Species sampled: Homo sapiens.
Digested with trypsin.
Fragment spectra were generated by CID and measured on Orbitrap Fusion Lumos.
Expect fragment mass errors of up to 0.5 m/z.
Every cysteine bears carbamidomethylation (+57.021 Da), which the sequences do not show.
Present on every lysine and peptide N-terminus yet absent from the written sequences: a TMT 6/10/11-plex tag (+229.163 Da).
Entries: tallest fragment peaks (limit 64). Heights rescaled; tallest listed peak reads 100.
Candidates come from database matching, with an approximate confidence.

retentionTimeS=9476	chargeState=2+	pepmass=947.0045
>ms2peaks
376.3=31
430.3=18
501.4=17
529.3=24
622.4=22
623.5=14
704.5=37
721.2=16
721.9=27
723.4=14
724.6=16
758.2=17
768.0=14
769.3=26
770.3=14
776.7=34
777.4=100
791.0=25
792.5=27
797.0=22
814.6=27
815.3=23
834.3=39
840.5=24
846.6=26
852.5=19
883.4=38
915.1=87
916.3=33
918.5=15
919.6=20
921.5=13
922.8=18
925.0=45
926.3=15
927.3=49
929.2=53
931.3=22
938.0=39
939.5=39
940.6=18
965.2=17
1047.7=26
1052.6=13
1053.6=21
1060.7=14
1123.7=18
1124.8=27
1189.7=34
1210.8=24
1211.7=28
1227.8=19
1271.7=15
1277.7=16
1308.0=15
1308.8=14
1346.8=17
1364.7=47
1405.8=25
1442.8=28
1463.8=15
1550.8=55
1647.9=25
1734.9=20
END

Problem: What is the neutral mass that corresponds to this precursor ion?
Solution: 1891.994 Da; that is (m/z − 1.00728) times 2.

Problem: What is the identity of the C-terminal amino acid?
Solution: Arginine, written R.

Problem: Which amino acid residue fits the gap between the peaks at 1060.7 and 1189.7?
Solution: Spacing 129.0 -> glutamate (E), residue mass 129.0.

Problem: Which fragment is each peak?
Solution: 430.3 (b2) | 501.4 (a3) | 529.3 (b3) | 704.5 (y6) | 723.4 (y13-H2O^2+) | 846.6 (b6) | 919.6 (a7) | 938.0 (prec-H2O^2+) | 1047.7 (y9) | 1060.7 (b8) | 1189.7 (b9) | 1277.7 (y11) | 1364.7 (y12) | 1405.8 (b11) | 1463.8 (y13) | 1550.8 (y14) | 1647.9 (b13)

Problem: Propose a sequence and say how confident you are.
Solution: LSVSTETLESELEAR
How sure: 99%